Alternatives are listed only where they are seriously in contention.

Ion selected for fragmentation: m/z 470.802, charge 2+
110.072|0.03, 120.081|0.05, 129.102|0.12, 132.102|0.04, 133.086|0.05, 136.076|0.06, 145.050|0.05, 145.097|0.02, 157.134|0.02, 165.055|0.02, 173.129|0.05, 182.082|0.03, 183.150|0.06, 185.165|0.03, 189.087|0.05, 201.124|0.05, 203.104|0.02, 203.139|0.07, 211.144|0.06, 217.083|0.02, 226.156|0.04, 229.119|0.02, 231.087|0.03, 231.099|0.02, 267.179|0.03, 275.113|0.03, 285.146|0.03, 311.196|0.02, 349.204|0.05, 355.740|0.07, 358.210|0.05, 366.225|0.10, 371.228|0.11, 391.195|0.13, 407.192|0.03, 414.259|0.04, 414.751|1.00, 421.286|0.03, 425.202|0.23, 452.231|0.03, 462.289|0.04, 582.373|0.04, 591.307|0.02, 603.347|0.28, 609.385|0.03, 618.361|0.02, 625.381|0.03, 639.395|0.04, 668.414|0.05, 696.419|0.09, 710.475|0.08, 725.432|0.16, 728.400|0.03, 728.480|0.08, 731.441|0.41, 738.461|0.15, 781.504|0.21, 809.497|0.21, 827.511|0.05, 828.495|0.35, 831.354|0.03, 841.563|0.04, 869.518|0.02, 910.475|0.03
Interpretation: ISRPKGVAL - 0.90
Mods: none
Molecular formula: C42H77N13O11
Monoisotopic mass: 939.5866 Da
Backbone bonds with an ion: 6 of 8
Precursor neutral mass: 939.589 Da
What each peak is: 132.102 (y1), 173.129 (a2), 201.124 (b2), 203.139 (y2), 311.196 (b6-H2O^2+), 414.259 (y8^2+), 462.289 (precursor-NH3^2+), 582.373 (b5), 639.395 (b6), 738.461 (b7), 781.504 (a8), 809.497 (b8), 827.511 (y8)

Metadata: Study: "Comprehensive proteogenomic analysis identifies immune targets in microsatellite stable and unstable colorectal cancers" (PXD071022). Source species: Homo sapiens. Enzyme field: none; sample not digested. The instrument used was Orbitrap Ascend.